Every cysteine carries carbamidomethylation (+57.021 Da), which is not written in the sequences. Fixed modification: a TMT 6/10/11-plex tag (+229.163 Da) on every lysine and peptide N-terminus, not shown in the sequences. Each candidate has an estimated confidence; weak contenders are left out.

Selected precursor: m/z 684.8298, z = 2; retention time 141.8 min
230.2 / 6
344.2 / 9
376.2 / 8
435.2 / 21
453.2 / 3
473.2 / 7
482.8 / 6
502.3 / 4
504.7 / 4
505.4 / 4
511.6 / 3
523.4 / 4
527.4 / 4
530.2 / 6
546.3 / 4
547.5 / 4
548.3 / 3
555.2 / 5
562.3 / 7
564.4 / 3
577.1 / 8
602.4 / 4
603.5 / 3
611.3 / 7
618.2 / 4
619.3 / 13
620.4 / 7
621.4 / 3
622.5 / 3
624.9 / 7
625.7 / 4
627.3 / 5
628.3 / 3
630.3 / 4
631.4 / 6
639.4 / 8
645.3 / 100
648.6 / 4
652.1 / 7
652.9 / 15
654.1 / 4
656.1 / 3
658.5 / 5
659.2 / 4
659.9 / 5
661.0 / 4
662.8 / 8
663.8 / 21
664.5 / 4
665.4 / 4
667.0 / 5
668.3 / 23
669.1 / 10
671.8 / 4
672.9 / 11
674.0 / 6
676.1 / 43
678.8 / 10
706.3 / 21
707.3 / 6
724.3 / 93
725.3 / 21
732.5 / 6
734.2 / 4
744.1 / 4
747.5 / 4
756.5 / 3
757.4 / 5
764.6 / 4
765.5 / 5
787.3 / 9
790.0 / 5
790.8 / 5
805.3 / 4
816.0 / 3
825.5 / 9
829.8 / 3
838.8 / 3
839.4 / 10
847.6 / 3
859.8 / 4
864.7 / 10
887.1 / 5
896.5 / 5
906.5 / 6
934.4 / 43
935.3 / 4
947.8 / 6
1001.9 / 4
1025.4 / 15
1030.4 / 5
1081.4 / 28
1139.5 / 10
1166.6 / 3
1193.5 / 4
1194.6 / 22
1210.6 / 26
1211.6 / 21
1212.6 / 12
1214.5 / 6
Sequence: NWDCEFIR
Estimated confidence: very high, 99%
Other candidates: none found
Molecular formula: C58[13C]4H90N15[15N]O17S
Calculated monoisotopic mass: 1367.6495 Da
Cleavages seen: 7 of 7
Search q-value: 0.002
Precursor neutral mass: 1367.645 Da
Cleavage: one end was not made by the enzyme
Order taken from the database: none
Peak annotations: 344.2 [b1]; 435.2 [y3]; 502.3 [a2]; 530.2 [b2]; 546.3 [y4-H2O]; 564.4 [y4]; 627.3 [b3-H2O]; 645.3 [b3]; 676.1 [precursor-H2O++]; 706.3 [y5-H2O]; 724.3 [y5]; 725.3 [y5 iso1]; 787.3 [b4-H2O]; 805.3 [b4]; 839.4 [y6]; 934.4 [b5]; 935.3 [b5 iso1]; 1025.4 [y7]; 1081.4 [b6]; 1166.6 [a7]; 1194.6 [b7]

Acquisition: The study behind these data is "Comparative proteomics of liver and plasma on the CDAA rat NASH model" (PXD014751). In terms of species, the sample is from Rattus norvegicus. Experimental condition: strain: Han Wistar (RjHan:WI); time: 12 weeks on diet; diet: CDAA and CSAA animals mixed in one TMT plex. Protein digestion was performed with trypsin. Fragmentation by CID; spectra measured on Orbitrap Fusion Lumos. Low-resolution MS/MS; allow 0.5 m/z on fragment masses.